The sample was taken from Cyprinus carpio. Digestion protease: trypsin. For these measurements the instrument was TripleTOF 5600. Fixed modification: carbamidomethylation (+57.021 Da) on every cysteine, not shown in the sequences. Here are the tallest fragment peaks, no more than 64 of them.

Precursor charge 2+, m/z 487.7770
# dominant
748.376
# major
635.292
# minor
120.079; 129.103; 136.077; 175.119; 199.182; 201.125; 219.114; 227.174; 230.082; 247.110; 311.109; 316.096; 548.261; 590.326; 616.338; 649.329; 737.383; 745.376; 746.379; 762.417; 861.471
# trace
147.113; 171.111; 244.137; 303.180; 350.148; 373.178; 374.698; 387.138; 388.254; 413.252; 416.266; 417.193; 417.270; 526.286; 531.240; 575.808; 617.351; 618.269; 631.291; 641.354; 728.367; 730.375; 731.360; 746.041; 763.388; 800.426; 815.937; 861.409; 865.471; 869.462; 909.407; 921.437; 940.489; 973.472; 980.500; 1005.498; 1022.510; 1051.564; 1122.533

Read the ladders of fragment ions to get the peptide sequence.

The precursor m/z of 487.7770 at charge 2+ translates to a neutral mass of 973.539 Da.

The y ions, taken from the C-terminus, build up from water plus a proton (19.018):
y1 175.119: +156.101 = R
y2 303.180: +128.061 = Q
y4 548.261: +245.081 = perhaps M + N (order unknown)
y5 635.292: +87.031 = S
y6 748.376: +113.084 = L/I
y7 861.471: +113.095 = L/I
Last y ion to MH+: 113.08 = L/I

Reading from the N-terminal end, the b series starts at a proton (1.007):
b2 227.174: +226.167 = tentatively L/I + L/I
b ion 800.426: +573.252 = a gap that this step does not resolve
The gap from the last b ion to the whole peptide (MH+, less water) is 156.11, which corresponds to R

The steps fix LLLS<gap 245.081>QR, where a mass stands for residues that they leave open. Any L could be I.

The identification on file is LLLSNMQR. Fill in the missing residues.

245.081 Da is NM, whose residues add up to 245.083.
Calculated mass 973.538 Da; observed 973.539 Da.

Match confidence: secure
Peak annotations:
ion	m/z
y1	175.119
y2	303.180
y4	548.261
y5	635.292
y6	748.376
y6²⁺	374.698
y7	861.471
b2	227.174
b7	800.426
y3-NH3	417.193
y4-NH3	531.240
y5-NH3	618.269
y6-H2O	730.375
y6-NH3	731.360
a2	199.182
int LS	201.125